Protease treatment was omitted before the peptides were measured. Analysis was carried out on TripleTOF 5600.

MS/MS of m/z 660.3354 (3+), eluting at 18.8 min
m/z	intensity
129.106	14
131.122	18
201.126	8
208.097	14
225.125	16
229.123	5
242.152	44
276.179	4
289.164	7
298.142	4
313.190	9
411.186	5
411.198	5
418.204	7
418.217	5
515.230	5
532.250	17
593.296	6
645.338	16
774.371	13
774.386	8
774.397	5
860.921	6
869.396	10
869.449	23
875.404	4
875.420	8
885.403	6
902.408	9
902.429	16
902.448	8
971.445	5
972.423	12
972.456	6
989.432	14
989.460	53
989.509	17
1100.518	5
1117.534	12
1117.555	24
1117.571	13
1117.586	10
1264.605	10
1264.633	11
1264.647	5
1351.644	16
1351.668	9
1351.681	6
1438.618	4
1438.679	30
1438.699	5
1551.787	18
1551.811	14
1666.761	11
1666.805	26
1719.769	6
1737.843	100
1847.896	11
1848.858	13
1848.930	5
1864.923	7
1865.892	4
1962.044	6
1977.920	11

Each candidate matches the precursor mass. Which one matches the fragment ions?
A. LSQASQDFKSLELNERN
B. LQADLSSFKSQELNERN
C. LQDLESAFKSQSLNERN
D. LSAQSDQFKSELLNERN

Answer: B

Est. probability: 99%
Assigned peaks: 201.126: internal-LS; 225.125: b2-NH3; 229.123: internal-DL; 242.152: b2; 289.164: y2; 313.190: b3; 411.186: b4-NH3; 418.204: y3; 515.230: y4-NH3; 532.250: y4; 645.338: y5; 774.371: y6; 860.921: y15-NH3++; 869.449: y15++; 885.403: y7-NH3; 902.429: y7; 971.445: y8-H2O; 972.423: y8-NH3; 972.456: y8-H2O 13C; 989.460: y8; 1100.518: y9-NH3; 1117.555: y9; 1264.633: y10; 1351.668: y11; 1438.699: y12; 1551.787: y13; 1666.805: y14; 1737.843: y15; 1847.896: y16-H2O; 1848.858: y16-NH3; 1865.892: y16